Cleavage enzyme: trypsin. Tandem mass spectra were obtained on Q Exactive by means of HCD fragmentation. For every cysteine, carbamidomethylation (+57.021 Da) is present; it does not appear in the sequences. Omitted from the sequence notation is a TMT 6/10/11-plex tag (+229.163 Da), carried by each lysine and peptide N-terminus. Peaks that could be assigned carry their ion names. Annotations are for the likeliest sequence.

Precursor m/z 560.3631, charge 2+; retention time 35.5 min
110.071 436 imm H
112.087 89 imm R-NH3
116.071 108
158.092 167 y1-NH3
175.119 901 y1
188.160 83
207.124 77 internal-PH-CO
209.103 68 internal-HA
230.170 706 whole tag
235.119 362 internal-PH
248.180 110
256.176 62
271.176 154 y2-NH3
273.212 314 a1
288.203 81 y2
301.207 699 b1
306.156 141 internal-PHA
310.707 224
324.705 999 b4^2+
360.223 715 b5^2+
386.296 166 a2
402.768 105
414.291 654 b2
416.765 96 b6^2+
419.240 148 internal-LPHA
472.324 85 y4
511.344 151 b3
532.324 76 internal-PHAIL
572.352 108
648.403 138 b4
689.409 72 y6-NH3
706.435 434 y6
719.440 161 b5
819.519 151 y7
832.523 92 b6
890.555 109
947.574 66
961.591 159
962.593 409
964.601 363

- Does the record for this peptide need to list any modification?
  The answer is no.

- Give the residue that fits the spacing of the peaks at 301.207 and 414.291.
  The gap comes to 113.084. The residue that fits is leucine or isoleucine (L/I), residue mass 113.084.

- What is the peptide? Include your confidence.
  ALPHAILR (confidence 99%)

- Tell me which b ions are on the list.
  b1, b2, b3, b4, b5 and b6.